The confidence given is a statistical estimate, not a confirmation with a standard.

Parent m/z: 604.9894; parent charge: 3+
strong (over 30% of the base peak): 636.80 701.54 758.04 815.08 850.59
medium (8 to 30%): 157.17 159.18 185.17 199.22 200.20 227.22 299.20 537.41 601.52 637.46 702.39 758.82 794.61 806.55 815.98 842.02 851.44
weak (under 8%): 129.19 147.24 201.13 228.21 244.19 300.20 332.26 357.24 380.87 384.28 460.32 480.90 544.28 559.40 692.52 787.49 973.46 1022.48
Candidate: IANLEAQLAEAQTRER (very strong, 99%)
Formula: C75H129N25O27
Precursor error: -1.4 ppm
Matched intensity: 62%
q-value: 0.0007
Precursor neutral mass: 1811.946 Da
Peak identities: y3+ 460.32; y6++ 380.87; y8++ 480.90; y9++ 537.41; y10++ 601.52; y11++ 636.80; y12++ 701.54; y13++ 758.04; y14++ 815.08; y15++ 850.59; b2+ 185.17; b3+ 299.20; y4-NH3+ 544.28; y12-H2O++ 692.52; a4+ 384.28; a2+ or y1-H2O+ 157.17

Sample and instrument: Protease: trypsin. Acquired on Orbitrap Fusion with HCD. The fragment scans are low resolution (about ±0.5 m/z).